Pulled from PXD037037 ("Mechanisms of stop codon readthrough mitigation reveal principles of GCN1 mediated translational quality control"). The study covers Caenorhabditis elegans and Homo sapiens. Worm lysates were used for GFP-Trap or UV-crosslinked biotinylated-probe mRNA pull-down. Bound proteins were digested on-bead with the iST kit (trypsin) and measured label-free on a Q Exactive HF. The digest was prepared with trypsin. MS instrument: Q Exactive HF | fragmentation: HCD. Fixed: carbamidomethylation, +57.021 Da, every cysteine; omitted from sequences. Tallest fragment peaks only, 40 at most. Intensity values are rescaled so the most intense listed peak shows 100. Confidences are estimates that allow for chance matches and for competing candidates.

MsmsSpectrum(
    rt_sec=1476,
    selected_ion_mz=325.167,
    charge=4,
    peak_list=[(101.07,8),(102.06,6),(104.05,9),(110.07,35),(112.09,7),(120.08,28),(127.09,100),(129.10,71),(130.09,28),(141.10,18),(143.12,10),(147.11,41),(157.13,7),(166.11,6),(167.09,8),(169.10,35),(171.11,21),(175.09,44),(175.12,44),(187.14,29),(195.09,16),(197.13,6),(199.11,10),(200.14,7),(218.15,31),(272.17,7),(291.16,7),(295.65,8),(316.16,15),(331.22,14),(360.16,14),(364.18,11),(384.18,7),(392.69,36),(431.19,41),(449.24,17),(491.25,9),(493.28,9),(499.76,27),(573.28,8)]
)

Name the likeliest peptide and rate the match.
#1 AMPTIGHGSDRR	99%

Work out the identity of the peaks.
175.12 = y1; 331.22 = y2; 166.11 = y2 2+; 295.65 = y5 2+; 364.18 = y6 2+; 392.69 = y7 2+; 449.24 = y8 2+; 499.76 = y9 2+; 573.28 = y5-NH3; 384.18 = y7-NH3 2+; 491.25 = y9-NH3 2+; 175.09 = a2; 104.05 = Imm-M; 110.07 = Imm-H; 112.09 = Imm-R-NH3

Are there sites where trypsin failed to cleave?
1, on the C-terminal side of R11.

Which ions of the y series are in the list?
y1, y2, y5, y6, y7, y8 and y9.

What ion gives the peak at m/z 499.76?
m/z 499.76: y9 2+, the last 9 residues (TIGHGSDRR), charge 2+.